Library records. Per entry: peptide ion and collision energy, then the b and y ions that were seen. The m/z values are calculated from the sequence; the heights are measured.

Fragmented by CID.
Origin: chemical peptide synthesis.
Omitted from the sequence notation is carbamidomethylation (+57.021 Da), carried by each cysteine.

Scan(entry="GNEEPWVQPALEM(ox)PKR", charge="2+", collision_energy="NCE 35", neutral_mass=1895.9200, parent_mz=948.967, x=np.array([400.27, 430.16, 547.30, 592.83, 676.34, 713.29, 734.39, 789.43, 798.91, 812.36, 860.47, 861.91, 863.44, 920.46, 940.42, 957.52, 1085.58, 1184.65, 1221.59, 1350.63, 1370.72, 1467.78, 1497.67, 1722.82]), RelativeIntensity=np.array([7, 2, 14, 2, 12, 7, 100, 7, 14, 28, 5, 5, 7, 7, 26, 72, 77, 23, 5, 7, 7, 35, 5, 9]), ann=["y3", "b4", "y4", "y10^2+", "y5", "b6", "y12^2+", "y6", "y13^2+", "b7", "y7", "b15^2+", "y14^2+", "y15^2+", "b8", "y8", "y9", "y10", "b11", "b12", "y11", "y12", "b13", "b15"])

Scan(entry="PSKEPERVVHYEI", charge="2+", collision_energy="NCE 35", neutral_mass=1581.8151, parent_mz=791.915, x=np.array([313.19, 412.72, 424.21, 442.23, 458.26, 522.78, 539.28, 561.27, 571.30, 580.31, 635.82, 660.34, 661.85, 668.33, 699.87, 726.37, 743.39, 759.40, 824.43, 915.50, 923.49, 1022.56, 1141.60, 1159.62, 1270.64]), RelativeIntensity=np.array([3, 1, 8, 11, 1, 2, 1, 20, 3, 29, 1, 13, 63, 5, 13, 100, 10, 8, 2, 8, 6, 33, 39, 19, 7]), ann=["b3", "b7^2+", "y3", "b4", "y7^2+", "y8^2+", "b5", "y4", "y9^2+", "b10^2+", "y10^2+", "y5", "b11^2+", "b6", "y11^2+", "b12^2+", "y12^2+", "y6", "b7", "y7", "b8", "b9", "y9", "b10", "y10"])

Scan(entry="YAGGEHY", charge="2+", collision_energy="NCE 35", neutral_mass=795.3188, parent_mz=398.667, x=np.array([182.08, 235.11, 281.62, 292.13, 319.14, 505.20, 562.23, 615.25, 633.26]), RelativeIntensity=np.array([2, 42, 2, 2, 2, 3, 100, 2, 13]), ann=["y1", "b2", "y5^2+", "b3", "y2", "y4", "y5", "b6", "y6"])